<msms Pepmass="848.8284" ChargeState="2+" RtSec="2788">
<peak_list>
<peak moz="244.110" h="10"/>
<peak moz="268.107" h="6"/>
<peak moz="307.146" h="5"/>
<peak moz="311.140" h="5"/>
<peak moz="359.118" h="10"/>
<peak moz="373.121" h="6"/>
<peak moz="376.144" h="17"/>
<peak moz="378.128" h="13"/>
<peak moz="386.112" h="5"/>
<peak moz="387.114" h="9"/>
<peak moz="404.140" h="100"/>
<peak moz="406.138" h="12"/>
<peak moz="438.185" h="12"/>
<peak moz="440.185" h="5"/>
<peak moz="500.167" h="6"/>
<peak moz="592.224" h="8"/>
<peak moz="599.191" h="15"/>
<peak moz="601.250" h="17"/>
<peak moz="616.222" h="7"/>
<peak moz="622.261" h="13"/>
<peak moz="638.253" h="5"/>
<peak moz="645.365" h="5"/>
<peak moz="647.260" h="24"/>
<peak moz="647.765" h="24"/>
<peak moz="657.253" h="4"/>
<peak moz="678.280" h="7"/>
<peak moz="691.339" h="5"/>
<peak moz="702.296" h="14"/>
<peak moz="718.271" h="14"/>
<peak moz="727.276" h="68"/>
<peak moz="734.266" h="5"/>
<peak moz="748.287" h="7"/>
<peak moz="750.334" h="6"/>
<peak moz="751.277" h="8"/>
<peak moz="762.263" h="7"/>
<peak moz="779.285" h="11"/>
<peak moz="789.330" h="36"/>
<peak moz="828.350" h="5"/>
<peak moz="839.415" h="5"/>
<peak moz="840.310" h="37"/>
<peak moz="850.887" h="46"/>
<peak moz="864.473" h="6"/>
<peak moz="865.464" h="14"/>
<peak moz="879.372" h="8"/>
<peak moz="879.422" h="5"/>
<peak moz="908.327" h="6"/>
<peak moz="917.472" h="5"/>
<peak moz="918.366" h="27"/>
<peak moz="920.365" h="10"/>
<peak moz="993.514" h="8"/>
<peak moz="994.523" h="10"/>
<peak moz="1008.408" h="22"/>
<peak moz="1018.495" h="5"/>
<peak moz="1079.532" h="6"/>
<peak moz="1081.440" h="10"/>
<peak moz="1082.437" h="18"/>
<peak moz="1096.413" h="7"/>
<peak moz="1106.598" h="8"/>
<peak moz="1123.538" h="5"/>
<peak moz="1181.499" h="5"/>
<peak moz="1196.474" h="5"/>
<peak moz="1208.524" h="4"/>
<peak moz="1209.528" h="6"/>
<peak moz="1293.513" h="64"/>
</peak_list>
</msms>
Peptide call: WGC[+57.0215]PDYESTYMC[+57.0215]K
How sure: 99%
Modified residues: carbamidomethylation on C3 and carbamidomethylation on C12
Formula: C73H101N17O24S3
Error: +3.2 ppm
Intensity explained: 60%
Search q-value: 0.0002
Neutral mass: 1695.642 Da
Order not fixed by the main ion series: W1-G2, C12-K13
Annotated peaks: b2 = 244.110 | y2 = 307.146 | int. C[+57.0215]PD = 373.121 | a3 = 376.144 | b3 = 404.140 | y3 = 438.185 | int. PDYES = 592.224 | y4 = 601.250 | b5 = 616.222 | y10-H2O 2+ = 638.253 | y10 2+ = 647.260 | y10 2+ M+1 = 647.765 | y5 = 702.296 | y11-H2O 2+ = 718.271 | y11 2+ = 727.276 | b6 = 779.285 | y6 = 789.330 | precursor-NH3 2+ = 840.310 | b7 = 908.327 | y7 = 918.366 | y8 = 1081.440 | b9 = 1096.413 | y9 = 1196.474 | y10 = 1293.513

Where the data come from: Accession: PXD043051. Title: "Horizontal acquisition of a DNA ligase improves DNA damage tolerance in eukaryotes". The sample material stems from Adineta vaga. Digested with trypsin. These spectra were measured on timsTOF Pro.